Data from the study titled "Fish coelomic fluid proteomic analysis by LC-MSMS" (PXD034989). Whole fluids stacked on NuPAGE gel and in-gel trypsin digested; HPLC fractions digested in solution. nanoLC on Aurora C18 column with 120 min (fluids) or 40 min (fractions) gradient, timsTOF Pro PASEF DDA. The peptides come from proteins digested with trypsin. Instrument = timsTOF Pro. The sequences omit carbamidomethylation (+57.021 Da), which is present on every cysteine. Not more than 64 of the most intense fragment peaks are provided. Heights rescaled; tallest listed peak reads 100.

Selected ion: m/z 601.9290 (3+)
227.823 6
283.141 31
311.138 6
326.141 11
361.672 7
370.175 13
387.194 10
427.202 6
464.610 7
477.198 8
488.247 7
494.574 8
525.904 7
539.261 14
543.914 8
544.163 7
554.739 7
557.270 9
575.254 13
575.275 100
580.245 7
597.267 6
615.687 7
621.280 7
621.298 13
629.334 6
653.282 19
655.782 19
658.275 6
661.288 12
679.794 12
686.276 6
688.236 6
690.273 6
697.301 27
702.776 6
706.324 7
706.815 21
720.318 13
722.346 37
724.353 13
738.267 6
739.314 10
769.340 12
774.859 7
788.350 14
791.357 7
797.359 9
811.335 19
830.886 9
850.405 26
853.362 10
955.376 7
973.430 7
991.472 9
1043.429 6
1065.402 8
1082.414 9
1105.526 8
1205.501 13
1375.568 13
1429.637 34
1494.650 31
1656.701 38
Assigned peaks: y3 at 387.194; y4 at 488.247; y5 at 575.275; y6 at 722.346; y6(2+) at 361.672; y7 at 850.405; y11(2+) at 653.282; y14 at 1656.701; b2 at 311.138; b9 at 1082.414; y3-NH3 at 370.175; y5-H2O at 557.270; y11-CH4SO(2+) at 621.280; y12-NH3 at 1375.568; y13-CH4SO at 1429.637; b9-NH3 at 1065.402; a2 at 283.141
Rank 1: FYTSHNGM[Oxidation]QFSTPDR (prob. 99%)
Molecular formula: C78H110N22O26S
Calculated mass: 1802.7682 Da
Precursor mass error: -1.7 ppm
Intensity explained: 44%
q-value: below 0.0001
Observed mass: 1802.765 Da